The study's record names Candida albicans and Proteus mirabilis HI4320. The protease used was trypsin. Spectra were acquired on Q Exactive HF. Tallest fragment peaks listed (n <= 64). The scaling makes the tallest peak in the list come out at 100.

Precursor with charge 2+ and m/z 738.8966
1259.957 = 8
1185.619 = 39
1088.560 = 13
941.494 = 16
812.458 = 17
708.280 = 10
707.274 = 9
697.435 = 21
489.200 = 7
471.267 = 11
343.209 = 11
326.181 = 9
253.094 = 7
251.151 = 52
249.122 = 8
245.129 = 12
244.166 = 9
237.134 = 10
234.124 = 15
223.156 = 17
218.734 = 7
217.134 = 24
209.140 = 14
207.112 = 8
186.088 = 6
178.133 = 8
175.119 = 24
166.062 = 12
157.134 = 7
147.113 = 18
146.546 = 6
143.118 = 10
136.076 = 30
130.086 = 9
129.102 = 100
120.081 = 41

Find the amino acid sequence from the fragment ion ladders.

The precursor at m/z 738.8966 with charge 2+ has a neutral mass of 1475.779 Da.

Reading from the C-terminal end, the y series starts at water plus a proton (19.018):
y1 175.119: +156.101 = R
y3 343.209: +168.090 = a gap consistent with A + P
y4 471.267: +128.058 = Q
y6 697.435: +226.168 = a mass that would fit L/I + L/I
y7 812.458: +115.023 = D
y8 941.494: +129.036 = E
y9 1088.560: +147.066 = F
y10 1185.619: +97.059 = P
Between the last y ion and the whole peptide (MH+): 291.17 = a gap consistent with K + Y

These steps get as far as [291.17]PFED[226.168]Q[168.090]R, leaving the gaps open.

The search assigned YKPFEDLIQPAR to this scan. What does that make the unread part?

291.17: YK, 291.158 by calculation
226.168: LI, 226.168 by calculation
168.090: PA, 168.090 by calculation
Calculated mass 1475.777 Da; observed 1475.779 Da.

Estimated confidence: 0.98
Interpreted peaks: 120.081 imm(F); 136.076 imm(Y); 175.119 y1+; 326.181 y3-NH3+; 343.209 y3+; 471.267 y4+; 697.435 y6+; 812.458 y7+; 941.494 y8+; 1088.560 y9+; 1185.619 y10+